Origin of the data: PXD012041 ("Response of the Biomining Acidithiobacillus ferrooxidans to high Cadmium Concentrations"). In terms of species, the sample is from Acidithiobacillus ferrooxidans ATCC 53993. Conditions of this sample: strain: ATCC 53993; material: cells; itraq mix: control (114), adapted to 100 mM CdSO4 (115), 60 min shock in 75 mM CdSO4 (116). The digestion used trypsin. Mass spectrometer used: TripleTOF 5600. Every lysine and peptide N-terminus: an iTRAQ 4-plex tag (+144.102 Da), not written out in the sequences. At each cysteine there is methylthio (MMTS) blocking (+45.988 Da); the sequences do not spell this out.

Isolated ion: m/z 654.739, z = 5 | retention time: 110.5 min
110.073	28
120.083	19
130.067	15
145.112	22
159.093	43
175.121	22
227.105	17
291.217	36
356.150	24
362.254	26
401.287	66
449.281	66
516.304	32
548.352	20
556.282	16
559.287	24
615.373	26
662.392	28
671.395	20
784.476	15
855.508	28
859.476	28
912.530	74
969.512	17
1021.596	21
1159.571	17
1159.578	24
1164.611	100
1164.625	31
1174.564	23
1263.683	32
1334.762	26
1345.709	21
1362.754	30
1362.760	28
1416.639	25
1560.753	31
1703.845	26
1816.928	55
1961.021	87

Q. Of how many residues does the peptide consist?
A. It has 27 residues.

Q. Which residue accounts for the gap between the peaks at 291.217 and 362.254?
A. Observed difference: 71.037. Matching residue: alanine (A). Residue mass: 71.037.

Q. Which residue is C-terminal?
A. Lysine [K].

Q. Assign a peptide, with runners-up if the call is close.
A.
1. IRQELAGHDVVPEEWGGDTQFVNVSAK (99%)

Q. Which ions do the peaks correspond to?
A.
- 110.073: H immonium
- 120.083: F immonium
- 159.093: W immonium
- 227.105: PE internal
- 291.217: y1
- 362.254: y2
- 449.281: y3
- 516.304: b8-H2O++
- 548.352: y4
- 662.392: y5
- 671.395: b4
- 784.476: b5
- 855.508: b6
- 912.530: b7
- 1164.625: b9
- 1263.683: b10
- 1334.762: a11
- 1345.709: b11-NH3
- 1362.760: b11
- 1961.021: b16

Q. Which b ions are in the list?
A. b4, b5, b6, b7, b9, b10, b11 and b16.

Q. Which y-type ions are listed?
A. y1, y2, y3, y4 and y5.

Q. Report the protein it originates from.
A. Translation initiation factor IF-2 (infB, B7J4D4), residues 496 to 522.

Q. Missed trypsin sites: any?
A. The count is 1, after R2.